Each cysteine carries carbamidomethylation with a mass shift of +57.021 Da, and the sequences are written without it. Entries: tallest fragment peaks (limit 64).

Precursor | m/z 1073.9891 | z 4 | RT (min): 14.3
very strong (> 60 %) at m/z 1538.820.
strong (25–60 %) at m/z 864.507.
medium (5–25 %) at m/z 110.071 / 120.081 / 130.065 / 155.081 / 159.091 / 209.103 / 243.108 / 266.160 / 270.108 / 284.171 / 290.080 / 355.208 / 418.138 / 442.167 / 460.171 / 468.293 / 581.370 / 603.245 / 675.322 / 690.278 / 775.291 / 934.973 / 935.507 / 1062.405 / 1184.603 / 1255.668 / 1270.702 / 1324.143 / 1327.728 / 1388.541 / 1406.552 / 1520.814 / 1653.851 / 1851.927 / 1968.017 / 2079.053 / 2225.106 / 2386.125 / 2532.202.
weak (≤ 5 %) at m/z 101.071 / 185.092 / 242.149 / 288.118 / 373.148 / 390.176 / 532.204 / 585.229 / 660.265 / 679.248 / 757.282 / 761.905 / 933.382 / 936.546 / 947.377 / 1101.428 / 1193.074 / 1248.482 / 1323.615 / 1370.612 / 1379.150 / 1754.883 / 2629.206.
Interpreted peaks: 284.171: y_2 +HK, 355.208: y_3 +A, 468.293: y_4 +L, 581.370: y_5 +L, 864.507: y_7 +PW, 1270.702: y_11, 1327.728: y_12 +G, 1538.820: y_14 +PN, 1653.851: y_15 +D, 1754.883: y_16 +T, 934.973: y_17^2 +N, 1968.017: y_18 +V, 2225.106: y_20 +EQ, 1193.074: y_21^2 +C, 2532.202: y_22 +F, 1323.615: y_23^2 +N, 288.118: b_3 +ATD, 603.245: b_6 +PSM, 690.278: b_7 +S, 947.377: b_9 +EQ, 1062.405: b_10 +D, 1248.482: b_11 +W, 1406.552: b_13 +SA, 266.160: y_2-H2O, 1520.814: y_14-H2O, 1851.927: y_17-NH3, 2079.053: y_19-NH3, 2629.206: y_23-NH3, 1379.150: y_24-NH3^2, 155.081: b_2-H2O, 270.108: b_3-H2O, 585.229: b_6-H2O, 1388.541: b_13-H2O, 185.092: internal PS, 209.103: internal HA, 242.149: internal IQ, 243.108: internal QN, 290.080: internal CE, 390.176: internal QNF, 418.138: internal CEQ, 532.204: internal PSMSE, 660.265: internal PSMSEQ, 101.071: imm. Q, 110.071: imm. H, 120.081: imm. F, 159.091: imm. W
Peptide candidates:
1) ATDPSMSEQDWSAIQNFCEQVNTDPNGPTHAPWLLAHK (confidence 99%)
Modified residues: only the fixed ones | Chemical formula: C186H274N52O62S2 | Backbone bonds with an ion: 23 of 37

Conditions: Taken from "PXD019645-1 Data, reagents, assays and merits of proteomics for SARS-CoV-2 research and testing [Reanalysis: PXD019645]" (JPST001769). Digestion of the proteins employed trypsin. These spectra were measured on Orbitrap Fusion Lumos.